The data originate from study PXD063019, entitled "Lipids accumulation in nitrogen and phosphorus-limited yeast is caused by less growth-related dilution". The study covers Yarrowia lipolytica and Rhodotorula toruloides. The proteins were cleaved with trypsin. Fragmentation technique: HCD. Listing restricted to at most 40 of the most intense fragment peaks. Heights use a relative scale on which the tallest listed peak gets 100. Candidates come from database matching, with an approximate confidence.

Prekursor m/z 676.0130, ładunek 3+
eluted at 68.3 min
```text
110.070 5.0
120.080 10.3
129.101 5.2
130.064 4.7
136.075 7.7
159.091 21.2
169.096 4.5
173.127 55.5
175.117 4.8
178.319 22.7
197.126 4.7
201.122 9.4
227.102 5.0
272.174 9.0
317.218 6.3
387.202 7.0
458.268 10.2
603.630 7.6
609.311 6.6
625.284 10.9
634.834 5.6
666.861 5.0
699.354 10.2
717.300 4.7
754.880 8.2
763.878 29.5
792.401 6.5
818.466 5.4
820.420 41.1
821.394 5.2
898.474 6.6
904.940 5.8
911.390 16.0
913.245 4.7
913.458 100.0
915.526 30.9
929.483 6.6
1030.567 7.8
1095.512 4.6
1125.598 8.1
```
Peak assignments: [(317.218, "y3"), (818.466, "y8"), (915.526, "y9"), (458.268, "y9(2+)"), (634.834, "y12(2+)"), (699.354, "y13(2+)"), (763.878, "y14(2+)"), (820.420, "y15(2+)"), (913.458, "y16(2+)"), (609.311, "y16(3+)"), (201.122, "b2"), (387.202, "b3"), (129.101, "y1-H2O"), (754.880, "y14-H2O(2+)"), (904.940, "y16-NH3(2+)"), (173.127, "a2"), (169.096, "internal PA"), (110.070, "imm. H"), (136.075, "imm. Y"), (159.091, "imm. W")]
Proposed peptide: SIWLEETHDPPAYAVGLK
Estimated confidence: 99%
Mods: none
Formula: C94H140N22O28
Calculated monoisotopic mass: 2025.0207 Da
Explained intensity: 71%
Order not shown by the fragments: S1-I2, T7-D9, P11-V15, G16-K18